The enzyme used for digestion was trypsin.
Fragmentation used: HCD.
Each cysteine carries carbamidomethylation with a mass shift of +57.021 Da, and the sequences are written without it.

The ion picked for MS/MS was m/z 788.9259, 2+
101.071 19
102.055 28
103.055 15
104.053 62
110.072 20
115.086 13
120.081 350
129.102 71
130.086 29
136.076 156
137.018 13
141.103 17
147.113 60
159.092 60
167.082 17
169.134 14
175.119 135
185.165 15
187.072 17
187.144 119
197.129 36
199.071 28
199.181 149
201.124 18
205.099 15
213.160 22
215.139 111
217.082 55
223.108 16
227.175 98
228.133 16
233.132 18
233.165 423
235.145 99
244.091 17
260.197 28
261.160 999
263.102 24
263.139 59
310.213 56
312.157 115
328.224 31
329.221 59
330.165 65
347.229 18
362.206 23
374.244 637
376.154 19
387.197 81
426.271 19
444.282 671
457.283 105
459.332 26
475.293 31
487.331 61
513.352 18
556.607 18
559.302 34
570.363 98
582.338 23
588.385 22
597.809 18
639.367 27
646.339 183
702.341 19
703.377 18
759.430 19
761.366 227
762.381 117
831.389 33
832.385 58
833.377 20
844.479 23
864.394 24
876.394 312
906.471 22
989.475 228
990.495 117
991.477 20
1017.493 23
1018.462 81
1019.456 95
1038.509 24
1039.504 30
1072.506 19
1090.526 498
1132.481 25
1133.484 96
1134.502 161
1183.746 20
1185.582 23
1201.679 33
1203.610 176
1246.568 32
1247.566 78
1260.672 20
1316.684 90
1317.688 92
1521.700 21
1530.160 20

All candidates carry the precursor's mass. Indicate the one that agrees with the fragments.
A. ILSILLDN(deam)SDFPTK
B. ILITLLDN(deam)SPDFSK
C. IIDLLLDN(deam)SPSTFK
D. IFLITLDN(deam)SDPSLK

Answer: D (IFLITLDN(deam)SDPSLK). In terms of matched b and y ions, the counts are 2 for A, 2 for B, 2 for C and 14 for D.

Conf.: 99%
Explained peaks: 120.081 (imm(F)); 129.102 (y1-H2O); 130.086 (y1-NH3); 147.113 (y1); 187.144 (int(IT-CO)); 197.129 (int(IT-H2O)); 199.181 (int(LI-CO)); 201.124 (int(SL)); 215.139 (int(IT)); 227.175 (int(LI)); 233.165 (a2); 260.197 (y2); 261.160 (b2); 310.213 (int(LIT-H2O)); 312.157 (int(TLD-H2O)); 328.224 (int(LIT)); 329.221 (y3-H2O); 330.165 (int(TLD)); 347.229 (y3); 374.244 (b3); 426.271 (y4-H2O); 444.282 (y4); 459.332 (a4); 475.293 (int(FLIT)); 487.331 (b4); 570.363 (b5-H2O); 646.339 (y6); 761.366 (y7); 876.394 (y8); 989.475 (y9); 1072.506 (y10-H2O); 1090.526 (y10); 1203.610 (y11); 1316.684 (y12); 1317.688 (y12 isotope)